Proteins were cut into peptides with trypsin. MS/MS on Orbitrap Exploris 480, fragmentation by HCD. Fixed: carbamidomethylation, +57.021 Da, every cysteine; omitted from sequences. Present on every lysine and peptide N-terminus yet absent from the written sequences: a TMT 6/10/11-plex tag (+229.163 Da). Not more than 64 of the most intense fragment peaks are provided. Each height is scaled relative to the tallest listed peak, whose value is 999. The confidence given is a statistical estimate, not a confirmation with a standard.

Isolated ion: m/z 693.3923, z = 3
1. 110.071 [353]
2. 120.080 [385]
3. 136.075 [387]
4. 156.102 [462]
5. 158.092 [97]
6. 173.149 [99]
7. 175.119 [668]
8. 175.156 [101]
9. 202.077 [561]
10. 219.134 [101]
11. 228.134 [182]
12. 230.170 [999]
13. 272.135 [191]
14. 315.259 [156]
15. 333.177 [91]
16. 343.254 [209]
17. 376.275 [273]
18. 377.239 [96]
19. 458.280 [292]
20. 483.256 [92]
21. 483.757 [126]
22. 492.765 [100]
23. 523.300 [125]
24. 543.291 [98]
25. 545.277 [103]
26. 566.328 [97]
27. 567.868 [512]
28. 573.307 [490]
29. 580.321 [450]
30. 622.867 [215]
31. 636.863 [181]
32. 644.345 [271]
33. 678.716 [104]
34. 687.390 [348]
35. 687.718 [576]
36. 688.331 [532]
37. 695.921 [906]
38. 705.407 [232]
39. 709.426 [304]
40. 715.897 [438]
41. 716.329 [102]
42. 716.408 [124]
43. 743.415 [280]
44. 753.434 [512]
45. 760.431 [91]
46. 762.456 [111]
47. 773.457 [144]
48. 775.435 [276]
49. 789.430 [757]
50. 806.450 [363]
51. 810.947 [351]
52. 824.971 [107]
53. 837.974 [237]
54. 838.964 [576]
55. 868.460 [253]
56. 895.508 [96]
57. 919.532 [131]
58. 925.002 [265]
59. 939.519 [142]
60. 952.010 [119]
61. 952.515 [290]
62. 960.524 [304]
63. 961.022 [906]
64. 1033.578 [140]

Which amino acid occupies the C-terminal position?
It is arginine (R).

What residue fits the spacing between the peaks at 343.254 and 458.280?
Gap of 115.026 observed, consistent with residue mass 115.027 for aspartate (D).

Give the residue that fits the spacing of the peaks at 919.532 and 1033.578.
The separation is 114.046, consistent with asparagine (N) at residue mass 114.043.

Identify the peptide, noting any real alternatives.
IDDDKNITGFVINR
Chance of being right: 0.99

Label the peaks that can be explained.
120.080 = imm F, 158.092 = y1-NH3, 175.119 = y1, 228.134 = internal-NI, 230.170 = tag ion, 272.135 = y2-NH3, 315.259 = a1, 343.254 = b1, 458.280 = b2, 523.300 = b5++, 573.307 = b3, 580.321 = b6++, 636.863 = b7++, 687.390 = b8++, 687.718 = prec-NH3+++, 688.331 = b4, 695.921 = y10++, 705.407 = y6, 715.897 = b9++, 753.434 = y11++, 789.430 = b10++, 806.450 = y7, 810.947 = y12++, 838.964 = b11++, 868.460 = y13++, 895.508 = b12++, 919.532 = y8, 1033.578 = y9

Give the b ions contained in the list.
b1, b2, b3, b4, b5, b6, b7, b8, b9, b10, b11 and b12.